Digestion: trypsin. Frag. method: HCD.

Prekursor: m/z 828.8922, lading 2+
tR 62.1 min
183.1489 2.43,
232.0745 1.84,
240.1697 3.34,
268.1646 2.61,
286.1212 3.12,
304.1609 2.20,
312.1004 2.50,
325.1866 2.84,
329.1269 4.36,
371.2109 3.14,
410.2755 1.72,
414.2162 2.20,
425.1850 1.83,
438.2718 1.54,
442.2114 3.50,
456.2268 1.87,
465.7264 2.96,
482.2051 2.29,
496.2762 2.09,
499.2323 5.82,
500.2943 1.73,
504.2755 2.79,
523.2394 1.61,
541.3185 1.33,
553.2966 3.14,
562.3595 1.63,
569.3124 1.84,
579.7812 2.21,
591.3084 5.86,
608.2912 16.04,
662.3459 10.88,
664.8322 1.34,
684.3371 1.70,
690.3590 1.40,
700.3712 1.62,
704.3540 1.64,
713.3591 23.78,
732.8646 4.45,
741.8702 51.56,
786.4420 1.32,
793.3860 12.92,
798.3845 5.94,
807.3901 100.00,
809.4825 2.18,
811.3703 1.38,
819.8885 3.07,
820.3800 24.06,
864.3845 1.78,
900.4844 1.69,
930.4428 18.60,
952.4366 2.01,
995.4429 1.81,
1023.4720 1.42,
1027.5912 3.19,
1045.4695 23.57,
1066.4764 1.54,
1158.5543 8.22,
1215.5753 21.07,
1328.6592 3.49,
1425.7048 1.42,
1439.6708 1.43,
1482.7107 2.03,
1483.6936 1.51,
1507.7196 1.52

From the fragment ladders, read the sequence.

Taking the precursor at m/z 828.8922 with its charge of 2+, we get a neutral mass of 1655.770 Da.

y series | from C-terminus | start H2O + H+ (19.018):
y2 304.1609: +285.1431 = a gap consistent with E + R, or V + W
y4 504.2755: +200.1146 = a gap consistent with L/I + S, or T + V
y5 591.3084: +87.0329 = S
y6 662.3459: +71.0375 = A
y7 793.3860: +131.0401 = M
y8 930.4428: +137.0568 = H
y9 1045.4695: +115.0267 = D
y10 1158.5543: +113.0848 = L/I
y11 1215.5753: +57.0210 = G
y12 1328.6592: +113.0839 = L/I
y13 1425.7048: +97.0456 = P
Gap from the last y ion to MH+: 231.07 = a gap consistent with A + C(+57.02)

For the b series, read from the N-terminus and start from a proton (1.007):
b2 232.0745: +231.0672 = a gap consistent with A + C(+57.02)
b3 329.1269: +97.0524 = P
b4 442.2114: +113.0845 = L/I
b5 499.2323: +57.0209 = G
b? 995.4429: +496.2106 = residues not identified by this step
b? 1066.4764: +71.0335 = A

The steps fix [gap 231.0672]PLGLDHMAS[gap 200.1146][gap 285.1431], where a mass stands for residues that they leave open. I and L are not distinguished.

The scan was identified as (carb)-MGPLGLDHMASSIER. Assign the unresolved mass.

Gap 231.0672 -> (carb)-MG (231.068)
Gap 200.1146 -> SI (200.116)
Gap 285.1431 -> ER (285.144)
Its calculated mass is 1655.776 Da, and the precursor gives 1655.770.

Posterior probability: 0.99
Interpreted peaks: 304.1609 [y2], 504.2755 [y4], 591.3084 [y5], 662.3459 [y6], 793.3860 [y7], 930.4428 [y8], 465.7264 [y8^2+], 1045.4695 [y9], 523.2394 [y9^2+], 1158.5543 [y10], 579.7812 [y10^2+], 1215.5753 [y11], 608.2912 [y11^2+], 1328.6592 [y12], 664.8322 [y12^2+], 1425.7048 [y13], 713.3591 [y13^2+], 741.8702 [y14^2+], 232.0745 [b2], 329.1269 [b3], 442.2114 [b4], 499.2323 [b5], 995.4429 [b9], 1066.4764 [b10], 704.3540 [y13-H2O^2+], 732.8646 [y14-H2O^2+], 414.2162 [a4], 819.8885 [p-H2O^2+], 820.3800 [p-NH3^2+], 268.1646 [int(GPL)], 325.1866 [int(GPLG)], 496.2762 [int(PLGLD)]